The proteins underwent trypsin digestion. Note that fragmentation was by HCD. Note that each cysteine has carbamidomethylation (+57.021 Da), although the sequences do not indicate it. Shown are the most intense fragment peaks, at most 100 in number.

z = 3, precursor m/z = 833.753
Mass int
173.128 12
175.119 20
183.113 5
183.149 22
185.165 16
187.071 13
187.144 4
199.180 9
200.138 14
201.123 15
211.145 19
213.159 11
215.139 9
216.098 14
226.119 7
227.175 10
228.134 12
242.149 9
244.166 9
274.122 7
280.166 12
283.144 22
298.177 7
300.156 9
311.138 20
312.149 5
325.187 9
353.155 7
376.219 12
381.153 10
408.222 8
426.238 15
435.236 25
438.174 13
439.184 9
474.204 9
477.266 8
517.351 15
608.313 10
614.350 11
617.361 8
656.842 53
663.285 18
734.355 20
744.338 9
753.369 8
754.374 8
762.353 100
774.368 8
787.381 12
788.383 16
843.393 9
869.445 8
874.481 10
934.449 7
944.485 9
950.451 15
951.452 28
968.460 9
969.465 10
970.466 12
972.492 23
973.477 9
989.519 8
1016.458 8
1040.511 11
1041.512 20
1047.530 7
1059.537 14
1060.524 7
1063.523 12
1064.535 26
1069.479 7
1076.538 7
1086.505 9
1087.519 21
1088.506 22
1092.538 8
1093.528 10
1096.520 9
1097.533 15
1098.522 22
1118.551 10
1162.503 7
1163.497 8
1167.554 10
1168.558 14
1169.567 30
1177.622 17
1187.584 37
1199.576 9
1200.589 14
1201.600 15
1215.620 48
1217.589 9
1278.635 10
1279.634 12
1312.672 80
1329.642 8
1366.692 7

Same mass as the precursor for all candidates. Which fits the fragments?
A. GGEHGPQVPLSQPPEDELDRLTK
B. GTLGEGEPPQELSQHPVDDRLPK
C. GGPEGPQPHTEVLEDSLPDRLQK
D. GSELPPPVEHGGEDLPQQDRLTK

(A)

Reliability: 0.99
Annotation: [(517.35, "y4"), (989.52, "y8"), (1215.62, "y10"), (608.31, "y10 2+"), (1312.67, "y11"), (656.84, "y11 2+"), (869.45, "y15 2+"), (381.15, "b4"), (438.17, "b5"), (663.29, "b7"), (762.35, "b8"), (972.49, "b10"), (1059.54, "b11"), (1187.58, "b12"), (934.45, "b18 2+"), (744.34, "b8-H2O"), (1041.51, "b11-H2O"), (1169.57, "b12-H2O"), (1168.56, "b22-NH3 2+"), (216.10, "a3"), (353.16, "a4"), (734.36, "a8"), (280.17, "internal PLS-H2O"), (298.18, "internal PLS"), (325.19, "internal PQV"), (426.24, "internal PLSQ"), (439.18, "internal PPED")]